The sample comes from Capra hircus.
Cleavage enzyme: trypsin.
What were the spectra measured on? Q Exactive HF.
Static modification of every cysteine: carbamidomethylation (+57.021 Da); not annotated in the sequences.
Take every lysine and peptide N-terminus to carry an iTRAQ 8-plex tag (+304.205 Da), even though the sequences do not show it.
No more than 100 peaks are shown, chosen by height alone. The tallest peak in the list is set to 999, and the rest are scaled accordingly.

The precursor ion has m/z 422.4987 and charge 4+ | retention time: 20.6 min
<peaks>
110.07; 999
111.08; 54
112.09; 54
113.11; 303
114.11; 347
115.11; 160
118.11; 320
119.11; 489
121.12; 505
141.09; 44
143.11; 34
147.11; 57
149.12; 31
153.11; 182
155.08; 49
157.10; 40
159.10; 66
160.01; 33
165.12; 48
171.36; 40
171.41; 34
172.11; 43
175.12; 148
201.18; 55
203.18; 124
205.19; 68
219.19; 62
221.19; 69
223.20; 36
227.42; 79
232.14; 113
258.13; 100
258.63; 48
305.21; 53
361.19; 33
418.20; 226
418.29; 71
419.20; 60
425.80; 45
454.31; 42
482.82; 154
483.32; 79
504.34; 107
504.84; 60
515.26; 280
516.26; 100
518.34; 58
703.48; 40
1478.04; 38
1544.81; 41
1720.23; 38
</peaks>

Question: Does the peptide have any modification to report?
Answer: No.

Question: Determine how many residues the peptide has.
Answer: Number of residues: 11.

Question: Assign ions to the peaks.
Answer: y1 at 175.12, y2 at 232.14, y3 at 361.19, y4 at 418.20, y5 at 515.26, y5++ at 258.13, b1 at 418.29, b2++ at 425.80, b3++ at 454.31, b4++ at 482.82, b5++ at 518.34, internal PG at 155.08, imm(H) at 110.07, imm(R-NH3) at 112.09, reporter at 113.11, reporter at 114.11, reporter at 115.11, reporter at 118.11, reporter at 119.11, reporter at 121.12, imm(H) isotope at 111.08, y5++ isotope at 258.63, y4 isotope at 419.20, b4++ isotope at 483.32, y5 isotope at 516.26

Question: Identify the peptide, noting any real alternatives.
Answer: LKGGAHPGEGR
Confidence: confident